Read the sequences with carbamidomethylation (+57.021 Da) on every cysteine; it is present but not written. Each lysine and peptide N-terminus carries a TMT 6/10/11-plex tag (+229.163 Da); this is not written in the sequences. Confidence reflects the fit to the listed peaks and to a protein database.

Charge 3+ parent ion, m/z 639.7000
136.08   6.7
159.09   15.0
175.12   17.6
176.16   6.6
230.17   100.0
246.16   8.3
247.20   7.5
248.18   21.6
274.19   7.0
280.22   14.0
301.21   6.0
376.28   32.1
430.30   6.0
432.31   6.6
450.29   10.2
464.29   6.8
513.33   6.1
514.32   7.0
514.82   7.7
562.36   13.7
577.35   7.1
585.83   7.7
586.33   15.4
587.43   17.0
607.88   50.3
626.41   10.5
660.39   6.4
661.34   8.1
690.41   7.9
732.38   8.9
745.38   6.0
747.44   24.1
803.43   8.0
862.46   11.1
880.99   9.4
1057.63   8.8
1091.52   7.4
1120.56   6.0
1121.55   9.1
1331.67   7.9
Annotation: y1 376.28, y2 562.36, y3 690.41, y4 747.44, y5 862.46, b1 587.43, b4++ 464.29, b7++ 585.83, immonium W 159.09, intact tag 230.17
Match: KPNEGADGQWK, 99%
Error: +3.0 ppm; Share of listed intensity explained: 43%; Backbone bonds with an ion: 7 of 10; Source protein: SERPINE1 mRNA-binding protein 1 (Serbp1, Q9CY58); Taxon: Mus musculus; Precursor neutral mass: 1916.078 Da; Order not shown by the fragments: P2-E4, G5-A6

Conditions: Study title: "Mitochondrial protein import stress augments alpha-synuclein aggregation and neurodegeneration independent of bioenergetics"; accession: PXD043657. The sample comes from Mus musculus. Sample details: material: spinal cord, Triton X-100 insoluble fraction; extract: 0.5% Triton X-100 insoluble fraction. Digested with trypsin. Mass spectrometer used: Orbitrap Fusion Lumos.